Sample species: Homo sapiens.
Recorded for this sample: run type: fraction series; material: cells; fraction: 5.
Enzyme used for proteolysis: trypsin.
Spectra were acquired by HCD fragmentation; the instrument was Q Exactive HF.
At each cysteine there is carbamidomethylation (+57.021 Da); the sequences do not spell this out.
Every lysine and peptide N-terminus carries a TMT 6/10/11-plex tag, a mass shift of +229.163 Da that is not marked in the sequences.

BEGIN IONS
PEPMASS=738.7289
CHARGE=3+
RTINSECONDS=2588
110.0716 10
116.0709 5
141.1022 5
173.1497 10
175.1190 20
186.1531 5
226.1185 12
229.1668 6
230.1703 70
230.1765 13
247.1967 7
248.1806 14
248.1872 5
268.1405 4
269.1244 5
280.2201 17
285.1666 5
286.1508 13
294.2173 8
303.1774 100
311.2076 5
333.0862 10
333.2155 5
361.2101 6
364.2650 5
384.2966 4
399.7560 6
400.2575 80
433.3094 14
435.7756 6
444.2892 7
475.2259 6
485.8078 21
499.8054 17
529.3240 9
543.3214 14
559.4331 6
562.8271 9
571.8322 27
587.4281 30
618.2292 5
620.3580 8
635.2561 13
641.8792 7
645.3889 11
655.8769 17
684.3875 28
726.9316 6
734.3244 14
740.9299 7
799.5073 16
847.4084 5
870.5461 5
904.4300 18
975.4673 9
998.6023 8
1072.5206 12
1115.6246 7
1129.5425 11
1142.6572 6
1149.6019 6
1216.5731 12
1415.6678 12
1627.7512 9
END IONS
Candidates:
- KPDAQSGPAGLVCGDQR 99%
Modified residues: only the fixed ones | Formula: C87[13C]8H158N26[15N]2O30S | Monoisotopic mass: 2213.1628 Da | Precursor error: +0.9 ppm | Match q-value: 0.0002 | Protein: DNA-directed RNA polymerase III subunit RPC5 (POLR3E, Q9NVU0) | Observed mass: 2213.165 Da | Order not fixed by the main ion series: P2-D3, G14-D15
Assignments: 175.1190 y1, 303.1774 y2, 475.2259 y4, 635.2561 y5, 734.3244 y6, 847.4084 y7, 904.4300 y8, 975.4673 y9, 1072.5206 y10, 1129.5425 y11, 1216.5731 y12, 1415.6678 y14, 1627.7512 y16, 587.4281 b1, 294.2173 b1^2, 799.5073 b3, 400.2575 b3^2, 870.5461 b4, 435.7756 b4^2, 998.6023 b5, 499.8054 b5^2, 543.3214 b6^2, 1142.6572 b7, 571.8322 b7^2, 620.3580 b8^2, 655.8769 b9^2, 684.3875 b10^2, 740.9299 b11^2, 285.1666 y2-H2O, 286.1508 y2-NH3, 618.2292 y5-NH3, 562.8271 b7-H2O^2, 559.4331 a1, 226.1185 int. GPA, 333.0862 int. CGD, 230.1703 whole tag